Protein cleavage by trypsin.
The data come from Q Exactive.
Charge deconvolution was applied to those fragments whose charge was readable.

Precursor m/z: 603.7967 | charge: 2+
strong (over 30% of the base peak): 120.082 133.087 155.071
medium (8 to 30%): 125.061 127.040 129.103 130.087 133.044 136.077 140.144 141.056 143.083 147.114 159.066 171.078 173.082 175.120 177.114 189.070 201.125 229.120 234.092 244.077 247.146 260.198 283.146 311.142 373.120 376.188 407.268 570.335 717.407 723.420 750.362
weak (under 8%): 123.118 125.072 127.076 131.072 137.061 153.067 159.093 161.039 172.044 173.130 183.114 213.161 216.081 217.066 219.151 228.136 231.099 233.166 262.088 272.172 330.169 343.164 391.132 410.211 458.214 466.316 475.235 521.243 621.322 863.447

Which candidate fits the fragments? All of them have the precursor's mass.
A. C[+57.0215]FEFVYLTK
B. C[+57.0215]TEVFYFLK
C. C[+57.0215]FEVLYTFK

B
How many b and y ions does each candidate match? 1 for A, 7 for B and 1 for C.

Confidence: high, 99%
Interpreted peaks: 147.114 is y1 +K, 260.198 is y2 +L, 407.268 is y3 +F, 570.335 is y4 +Y, 717.407 is y5 +F, 262.088 is b2 +C[+57.0215]T, 391.132 is b3 +E, 129.103 is y1-H2O, 130.087 is y1-NH3, 244.077 is b2-H2O, 373.120 is b3-H2O, 133.044 is a1, 234.092 is a2, 330.169 is int. TEV, 376.188 is int. EVF, 410.211 is int. VFY, 458.214 is int. FYF, 120.082 is immonium F, 136.077 is immonium Y